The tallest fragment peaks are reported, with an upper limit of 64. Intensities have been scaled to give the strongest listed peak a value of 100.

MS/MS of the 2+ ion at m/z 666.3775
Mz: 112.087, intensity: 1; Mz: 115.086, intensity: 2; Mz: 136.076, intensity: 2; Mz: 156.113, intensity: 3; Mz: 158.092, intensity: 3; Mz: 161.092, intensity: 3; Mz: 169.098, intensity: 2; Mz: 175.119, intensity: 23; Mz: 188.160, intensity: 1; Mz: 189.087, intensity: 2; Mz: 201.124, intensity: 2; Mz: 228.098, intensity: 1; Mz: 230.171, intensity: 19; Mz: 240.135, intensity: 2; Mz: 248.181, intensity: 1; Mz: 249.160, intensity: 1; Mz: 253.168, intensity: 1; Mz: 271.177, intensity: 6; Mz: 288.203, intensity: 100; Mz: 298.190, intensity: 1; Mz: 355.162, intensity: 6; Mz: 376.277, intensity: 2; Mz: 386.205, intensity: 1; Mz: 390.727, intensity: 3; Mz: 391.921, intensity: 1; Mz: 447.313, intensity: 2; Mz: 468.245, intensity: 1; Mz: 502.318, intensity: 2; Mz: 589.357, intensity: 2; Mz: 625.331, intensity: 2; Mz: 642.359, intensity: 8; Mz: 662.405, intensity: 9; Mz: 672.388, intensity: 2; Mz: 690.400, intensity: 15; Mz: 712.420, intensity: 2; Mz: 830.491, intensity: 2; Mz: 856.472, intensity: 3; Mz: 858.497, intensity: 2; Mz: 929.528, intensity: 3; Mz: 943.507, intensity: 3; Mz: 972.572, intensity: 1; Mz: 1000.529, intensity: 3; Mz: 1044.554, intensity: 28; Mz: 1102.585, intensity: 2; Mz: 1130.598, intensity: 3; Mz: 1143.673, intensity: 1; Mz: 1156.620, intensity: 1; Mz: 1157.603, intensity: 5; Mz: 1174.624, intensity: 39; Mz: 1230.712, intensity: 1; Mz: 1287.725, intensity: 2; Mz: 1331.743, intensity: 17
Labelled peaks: [(175.119, "y1 +R"), (288.203, "y2 +I"), (642.359, "y6"), (1143.673, "y9 +GSK[+229.1629]"), (1230.712, "y10 +S"), (189.087, "b2 +TS"), (690.400, "b5 +GSK[+229.1629]"), (858.497, "b7 +PA"), (929.528, "b8 +A"), (1044.554, "b9 +D"), (158.092, "y1-17"), (271.177, "y2-17"), (386.205, "y3-17"), (625.331, "y6-17"), (228.098, "b3-18"), (672.388, "b5-18"), (161.092, "a2"), (662.405, "a5"), (830.491, "a7"), (1331.743, "parent"), (169.098, "internal PA"), (240.135, "internal PAA"), (355.162, "internal PAAD"), (468.245, "internal PAADI"), (502.318, "internal GSK[+229.1629]"), (589.357, "internal SGSK[+229.1629]"), (112.087, "Imm-R-17"), (230.171, "whole tag")]
Best match: TSGSK[+229.1629]PAADIR
Posterior probability: 99%
Close rivals: none
Molecular formula: C53[13C]4H99N16[15N]O19
Monoisotopic mass: 1330.7408 Da
Backbone bonds with an ion: 7 of 10
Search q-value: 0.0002
Species: Mus musculus
Neutral mass: 1330.740 Da
Stretches of unproven order: G3-K5, P6-A7

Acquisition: Organism: Mus musculus. The sample: material: brain myelin; mixed conditions: wild type and FA2H knockout at 6, 13 and 17 months. The digest was prepared with trypsin. Instrument for these spectra: LTQ Orbitrap Velos. Fragments with a clear isotope pattern were recalculated as singly charged ions.